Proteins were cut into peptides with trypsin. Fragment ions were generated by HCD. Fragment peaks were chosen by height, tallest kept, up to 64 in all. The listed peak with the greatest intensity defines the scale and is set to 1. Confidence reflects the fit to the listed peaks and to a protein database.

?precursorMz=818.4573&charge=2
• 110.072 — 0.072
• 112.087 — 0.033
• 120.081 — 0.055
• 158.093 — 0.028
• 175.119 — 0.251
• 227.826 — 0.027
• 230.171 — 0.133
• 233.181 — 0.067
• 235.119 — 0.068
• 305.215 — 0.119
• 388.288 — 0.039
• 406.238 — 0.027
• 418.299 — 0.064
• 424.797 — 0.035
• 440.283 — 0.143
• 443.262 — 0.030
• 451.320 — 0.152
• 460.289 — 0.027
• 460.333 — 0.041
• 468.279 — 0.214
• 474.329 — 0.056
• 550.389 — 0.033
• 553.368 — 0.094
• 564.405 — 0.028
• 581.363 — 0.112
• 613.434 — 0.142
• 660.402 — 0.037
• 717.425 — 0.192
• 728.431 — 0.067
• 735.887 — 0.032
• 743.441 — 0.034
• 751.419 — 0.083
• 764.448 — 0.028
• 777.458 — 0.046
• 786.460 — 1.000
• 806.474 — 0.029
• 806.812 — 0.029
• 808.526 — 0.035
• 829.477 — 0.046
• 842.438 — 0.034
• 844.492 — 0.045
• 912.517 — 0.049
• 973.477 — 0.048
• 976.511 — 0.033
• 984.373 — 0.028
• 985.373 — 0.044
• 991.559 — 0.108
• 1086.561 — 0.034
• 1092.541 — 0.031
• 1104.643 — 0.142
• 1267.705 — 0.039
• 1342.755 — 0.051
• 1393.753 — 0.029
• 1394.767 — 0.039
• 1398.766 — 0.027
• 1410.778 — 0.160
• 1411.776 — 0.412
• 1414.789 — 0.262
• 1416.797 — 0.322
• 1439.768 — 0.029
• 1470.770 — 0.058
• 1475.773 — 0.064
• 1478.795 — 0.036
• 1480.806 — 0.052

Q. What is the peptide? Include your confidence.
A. (+304.21)-YIFTM(+15.99)LSTLAR (99%)

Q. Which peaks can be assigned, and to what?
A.
ion	m/z
imm(R-NH3)	112.087
imm(F)	120.081
y1-NH3	158.093
y1	175.119
tag ion	305.215
a1	440.283
y4-NH3	443.262
y4	460.289
b1	468.279
a2	553.368
b2	581.363
y6	660.402
b3	728.431
y7-CH4SO	743.441
prec-CH4SO^2	786.460
b4	829.477
y8-CH4SO	844.492
b5-CH4SO	912.517
b5	976.511
y9-CH4SO	991.559
y10-CH4SO	1104.643

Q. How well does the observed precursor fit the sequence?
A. The error is -1.6 ppm relative to the theoretical m/z of 818.4586.

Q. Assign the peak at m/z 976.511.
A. Identity of m/z 976.511: b5 - the first 5 residues (YIFTM), charge 1+.

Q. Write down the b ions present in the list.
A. b1, b2, b3, b4 and b5.

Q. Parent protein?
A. DNA topoisomerase 2-beta (TOP2B, Q02880, Homo sapiens), residues 826 to 836.